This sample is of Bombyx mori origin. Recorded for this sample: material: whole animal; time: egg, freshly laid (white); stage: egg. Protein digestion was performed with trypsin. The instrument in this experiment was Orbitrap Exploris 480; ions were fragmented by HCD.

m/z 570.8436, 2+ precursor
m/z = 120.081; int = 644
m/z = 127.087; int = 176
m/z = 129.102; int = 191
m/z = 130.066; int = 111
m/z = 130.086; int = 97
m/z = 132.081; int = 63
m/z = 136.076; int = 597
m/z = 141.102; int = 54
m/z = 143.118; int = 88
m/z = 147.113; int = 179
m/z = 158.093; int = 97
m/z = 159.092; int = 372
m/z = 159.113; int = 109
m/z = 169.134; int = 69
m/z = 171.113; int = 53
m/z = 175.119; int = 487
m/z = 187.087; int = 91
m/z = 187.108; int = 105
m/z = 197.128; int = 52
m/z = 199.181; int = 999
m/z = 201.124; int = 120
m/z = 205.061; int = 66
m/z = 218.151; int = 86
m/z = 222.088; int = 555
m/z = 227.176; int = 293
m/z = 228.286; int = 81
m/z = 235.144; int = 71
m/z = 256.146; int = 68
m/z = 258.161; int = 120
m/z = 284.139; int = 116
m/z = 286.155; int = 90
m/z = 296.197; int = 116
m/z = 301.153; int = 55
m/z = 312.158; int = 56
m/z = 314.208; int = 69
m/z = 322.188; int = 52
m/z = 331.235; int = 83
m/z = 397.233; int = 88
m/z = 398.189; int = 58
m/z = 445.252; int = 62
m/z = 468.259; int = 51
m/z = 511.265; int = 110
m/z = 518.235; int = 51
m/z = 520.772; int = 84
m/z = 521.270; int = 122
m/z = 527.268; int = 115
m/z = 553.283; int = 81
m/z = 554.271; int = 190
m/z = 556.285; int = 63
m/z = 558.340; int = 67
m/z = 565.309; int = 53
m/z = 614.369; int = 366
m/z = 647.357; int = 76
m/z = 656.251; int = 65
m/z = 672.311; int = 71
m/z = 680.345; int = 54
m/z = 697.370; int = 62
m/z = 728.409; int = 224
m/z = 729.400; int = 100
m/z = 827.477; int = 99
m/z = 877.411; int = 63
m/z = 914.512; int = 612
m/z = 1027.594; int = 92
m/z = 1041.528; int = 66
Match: LLSVNPWLAK 0.99
Formula: C55H89N13O13 | Monoisotopic mass: 1139.6703 Da | Share of listed intensity explained: 43% | Bond coverage: 8 of 9 | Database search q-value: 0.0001 | From protein: phosphatidylserine decarboxylase (A0A8R2AJZ8) | Neutral mass: 1139.673 Da | Residues the ladder does not order: P6-W7
Peak labels: {"129.102": "y1-H2O", "130.086": "y1-NH3", "147.113": "y1", "159.092": "immonium W", "199.181": "a2", "201.124": "y2-NH3", "218.151": "y2", "227.176": "b2", "296.197": "b3-H2O", "301.153": "SVN internal", "314.208": "b3", "331.235": "y3", "468.259": "PWLA internal", "511.265": "NPWL internal", "614.369": "y5", "728.409": "y6", "827.477": "y7", "914.512": "y8", "1027.594": "y9"}